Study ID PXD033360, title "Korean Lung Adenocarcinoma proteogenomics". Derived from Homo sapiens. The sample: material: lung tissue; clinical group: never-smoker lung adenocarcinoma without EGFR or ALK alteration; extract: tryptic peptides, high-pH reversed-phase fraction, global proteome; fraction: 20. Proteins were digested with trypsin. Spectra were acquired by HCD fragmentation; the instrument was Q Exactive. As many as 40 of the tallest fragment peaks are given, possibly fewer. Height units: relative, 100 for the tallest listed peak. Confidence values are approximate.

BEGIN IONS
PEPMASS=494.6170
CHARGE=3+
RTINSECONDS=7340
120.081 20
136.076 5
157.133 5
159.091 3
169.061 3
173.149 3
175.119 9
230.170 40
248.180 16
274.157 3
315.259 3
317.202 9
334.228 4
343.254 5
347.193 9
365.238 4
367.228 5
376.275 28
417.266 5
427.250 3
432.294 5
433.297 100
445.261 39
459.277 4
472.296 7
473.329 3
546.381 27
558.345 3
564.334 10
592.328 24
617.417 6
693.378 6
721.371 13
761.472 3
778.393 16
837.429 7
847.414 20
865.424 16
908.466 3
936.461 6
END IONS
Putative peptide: [+229.1629]-SQFEGSALGK[+229.1629]
Posterior probability: 99%
Also possible: none
Matched intensity: 80% | Backbone bonds with an ion: 9 of 9 | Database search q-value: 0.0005 | Source protein: Apolipoprotein A-I (APOA1, P02647) | Position in protein: 55-64 | Specificity: one end was not made by the enzyme
Interpreted peaks: 376.275 = y1 +K[+229.1629], 433.297 = y2 +G, 546.381 = y3 +L, 617.417 = y4 +A, 761.472 = y6 +GS, 317.202 = b1 +[+229.1629]-S, 445.261 = b2 +Q, 592.328 = b3 +F, 721.371 = b4 +E, 778.393 = b5 +G, 865.424 = b6 +S, 936.461 = b7 +A, 427.250 = b2-H2O, 847.414 = b6-H2O, 417.266 = a2, 564.334 = a3, 693.378 = a4, 837.429 = a6, 908.466 = a7, 120.081 = immonium F, 230.170 = intact tag